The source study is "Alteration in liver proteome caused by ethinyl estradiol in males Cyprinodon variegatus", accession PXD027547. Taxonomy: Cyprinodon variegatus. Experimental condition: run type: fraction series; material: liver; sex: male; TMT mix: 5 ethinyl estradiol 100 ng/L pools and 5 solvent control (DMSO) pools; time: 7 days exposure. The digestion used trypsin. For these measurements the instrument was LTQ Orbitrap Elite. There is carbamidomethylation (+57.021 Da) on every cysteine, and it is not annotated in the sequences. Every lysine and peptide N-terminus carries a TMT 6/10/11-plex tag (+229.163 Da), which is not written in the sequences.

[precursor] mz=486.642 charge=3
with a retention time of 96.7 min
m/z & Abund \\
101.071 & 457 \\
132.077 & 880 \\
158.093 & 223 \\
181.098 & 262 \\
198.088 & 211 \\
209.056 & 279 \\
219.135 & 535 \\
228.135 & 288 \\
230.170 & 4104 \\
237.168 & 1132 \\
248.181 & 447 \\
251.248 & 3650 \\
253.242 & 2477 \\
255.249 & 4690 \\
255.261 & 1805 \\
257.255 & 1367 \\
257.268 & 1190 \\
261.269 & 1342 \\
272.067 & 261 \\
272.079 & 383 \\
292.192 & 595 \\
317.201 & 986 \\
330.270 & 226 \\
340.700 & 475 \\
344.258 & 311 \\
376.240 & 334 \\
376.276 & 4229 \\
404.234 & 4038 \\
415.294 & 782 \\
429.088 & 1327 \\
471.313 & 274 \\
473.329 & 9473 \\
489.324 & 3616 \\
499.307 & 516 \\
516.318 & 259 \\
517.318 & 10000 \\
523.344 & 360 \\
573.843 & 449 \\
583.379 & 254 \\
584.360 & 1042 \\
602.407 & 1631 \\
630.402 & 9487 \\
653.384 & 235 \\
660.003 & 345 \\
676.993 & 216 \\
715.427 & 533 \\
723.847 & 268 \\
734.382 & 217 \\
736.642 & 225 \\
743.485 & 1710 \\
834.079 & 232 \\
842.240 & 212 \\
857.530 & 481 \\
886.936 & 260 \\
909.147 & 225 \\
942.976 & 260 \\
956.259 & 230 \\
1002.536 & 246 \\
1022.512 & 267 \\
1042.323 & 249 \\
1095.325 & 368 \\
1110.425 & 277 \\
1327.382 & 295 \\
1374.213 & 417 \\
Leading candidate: SSLLINQPK 0.99
Mods: only the fixed ones
Elemental formula: C60[13C]8H118N14[15N]2O18
Calculated mass: 1456.9019 Da
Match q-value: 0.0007
Organism: Cyprinodon variegatus
Specificity: one end was not made by the enzyme
Residues the ladder does not order: none
Labelled peaks: 376.276 (y1 +K), 473.329 (y2 +P), 237.168 (y2^2+), 715.427 (y4 +NQ), 317.201 (b1 +S), 404.234 (b2 +S), 517.318 (b3 +L), 630.402 (b4 +L), 743.485 (b5 +I), 857.530 (b6 +N), 583.379 (y3-H2O), 584.360 (y3-NH3), 499.307 (b3-H2O), 376.240 (a2), 489.324 (a3), 602.407 (a4), 228.135 (int. IN), 101.071 (immonium Q), 230.170 (intact tag)